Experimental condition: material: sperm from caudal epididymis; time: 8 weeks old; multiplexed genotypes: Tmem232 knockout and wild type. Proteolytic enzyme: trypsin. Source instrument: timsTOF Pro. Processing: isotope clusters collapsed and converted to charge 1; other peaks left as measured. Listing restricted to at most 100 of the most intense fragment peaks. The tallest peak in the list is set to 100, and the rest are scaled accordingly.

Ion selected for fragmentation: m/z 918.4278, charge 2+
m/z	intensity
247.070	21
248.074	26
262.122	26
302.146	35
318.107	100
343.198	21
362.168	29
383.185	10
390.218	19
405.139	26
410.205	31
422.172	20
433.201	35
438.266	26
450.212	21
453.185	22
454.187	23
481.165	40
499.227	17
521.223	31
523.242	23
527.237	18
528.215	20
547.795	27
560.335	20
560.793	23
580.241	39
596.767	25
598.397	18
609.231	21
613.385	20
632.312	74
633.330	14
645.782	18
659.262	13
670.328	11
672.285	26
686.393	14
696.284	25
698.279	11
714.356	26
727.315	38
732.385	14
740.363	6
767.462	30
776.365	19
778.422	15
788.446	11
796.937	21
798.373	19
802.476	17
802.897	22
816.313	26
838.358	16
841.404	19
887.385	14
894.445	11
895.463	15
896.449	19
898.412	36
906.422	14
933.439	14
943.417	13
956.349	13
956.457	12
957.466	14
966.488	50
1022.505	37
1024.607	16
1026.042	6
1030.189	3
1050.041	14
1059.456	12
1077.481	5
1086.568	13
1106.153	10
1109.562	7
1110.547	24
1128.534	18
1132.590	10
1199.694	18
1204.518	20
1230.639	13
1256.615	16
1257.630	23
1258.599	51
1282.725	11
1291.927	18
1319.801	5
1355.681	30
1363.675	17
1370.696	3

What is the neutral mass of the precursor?
First m/z − 1.00728, then × 2: 1834.841 Da.

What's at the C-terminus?
Arginine (R).

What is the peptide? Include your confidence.
* DMAYVFSGAYVPLSC(+57.02)R, 0.99

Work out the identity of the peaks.
b3 318.107, y5 632.312, b5 580.241, b6 727.315, y9 1022.505, internal-YVF 410.205, y12 1355.681, y6-NH3 714.356, b2 247.070, b11 1204.518, y11 1256.615, y7 894.445, y10 1109.562

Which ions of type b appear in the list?
b2, b3, b5, b6 and b11.

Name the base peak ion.
Peak m/z 318.107 -> b3: the first 3 residues (DMA), charge 1+.

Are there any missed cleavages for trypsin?
None.

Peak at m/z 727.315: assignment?
You are looking at b6 at m/z 727.315, which corresponds to the first 6 residues (DMAYVF), charge 1+.